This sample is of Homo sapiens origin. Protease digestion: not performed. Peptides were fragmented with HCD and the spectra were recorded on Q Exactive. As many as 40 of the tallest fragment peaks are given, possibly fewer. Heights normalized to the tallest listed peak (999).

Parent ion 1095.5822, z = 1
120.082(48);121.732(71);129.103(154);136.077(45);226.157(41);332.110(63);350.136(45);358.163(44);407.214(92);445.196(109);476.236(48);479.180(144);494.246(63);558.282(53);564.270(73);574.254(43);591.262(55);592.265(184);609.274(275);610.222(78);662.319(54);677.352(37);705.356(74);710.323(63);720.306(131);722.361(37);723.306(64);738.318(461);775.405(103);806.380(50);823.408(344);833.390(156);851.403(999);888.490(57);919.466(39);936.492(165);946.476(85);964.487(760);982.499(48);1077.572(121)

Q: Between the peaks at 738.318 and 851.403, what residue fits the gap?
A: Peak-to-peak difference 113.085; matches leucine or isoleucine (L/I), residue mass 113.084.

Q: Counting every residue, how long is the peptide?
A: It has 9 residues.

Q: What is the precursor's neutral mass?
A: 1094.575 Da, the result of (m/z minus 1.00728) times 1.

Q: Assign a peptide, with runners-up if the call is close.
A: KMFSDEILL (prob. 99%)

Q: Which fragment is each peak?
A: immonium F at 120.08, internal SDE at 332.11, internal FSD at 350.14, internal DEI at 358.16, b3 at 407.21, internal SDEI at 445.20, b4-H2O at 476.24, internal FSDE at 479.18, b4 at 494.25, b5-H2O at 591.26, b5 at 609.27, a6 at 710.32, b6-H2O at 720.31, b6 at 738.32, a7 at 823.41, b7-H2O at 833.39, b7 at 851.40, a8 at 936.49, b8-H2O at 946.48, b8 at 964.49, precursor-H2O at 1077.57

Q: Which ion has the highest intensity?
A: Peak m/z 851.403 -> b7: the first 7 residues (KMFSDEI), charge 1+.

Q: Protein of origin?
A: Protein O-glucosyltransferase 3 (POGLUT3, Q7Z4H8), residues 215 to 223.

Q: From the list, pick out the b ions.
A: b3, b4, b5, b6, b7 and b8.

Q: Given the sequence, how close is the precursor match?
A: That is an error of +6.2 ppm, since the calculated m/z is 1095.5755.